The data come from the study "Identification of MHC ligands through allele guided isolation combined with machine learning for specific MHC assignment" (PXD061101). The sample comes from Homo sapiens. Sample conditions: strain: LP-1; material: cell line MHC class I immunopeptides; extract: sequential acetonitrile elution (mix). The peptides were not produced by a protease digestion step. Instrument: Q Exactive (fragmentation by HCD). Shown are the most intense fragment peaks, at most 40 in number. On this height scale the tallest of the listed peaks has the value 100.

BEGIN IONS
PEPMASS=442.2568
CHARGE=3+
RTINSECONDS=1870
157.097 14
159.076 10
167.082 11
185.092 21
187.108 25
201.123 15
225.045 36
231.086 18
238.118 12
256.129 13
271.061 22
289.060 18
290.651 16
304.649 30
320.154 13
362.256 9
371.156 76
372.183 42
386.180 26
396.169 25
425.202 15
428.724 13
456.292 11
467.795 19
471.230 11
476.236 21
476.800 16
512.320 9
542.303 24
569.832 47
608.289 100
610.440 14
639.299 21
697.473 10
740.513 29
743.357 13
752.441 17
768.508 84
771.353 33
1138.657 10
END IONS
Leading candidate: KRVIISAPSADAP, near certain
PTMs: none; Chemical formula: C58H101N17O18; Intensity explained: 38%; Bonds covered: 6 of 12; Source protein: Glyceraldehyde-3-phosphate dehydrogenase (GAPDH, P04406); Residues: 117-129; Taxon: Homo sapiens; Precursor neutral mass: 1323.749 Da; Stretches of unproven order: K1-I5, P8-S9, A12-P13
Annotation:
187.108  y2
238.118  int(SAP-H2O)
256.129  int(SAP)
371.156  int(PSAD)
467.795  b9-H2O 2+
476.800  b9 2+
512.320  b10 2+
569.832  b11 2+
610.440  b5
697.473  b6
740.513  a7
768.508  b7
1138.657  b11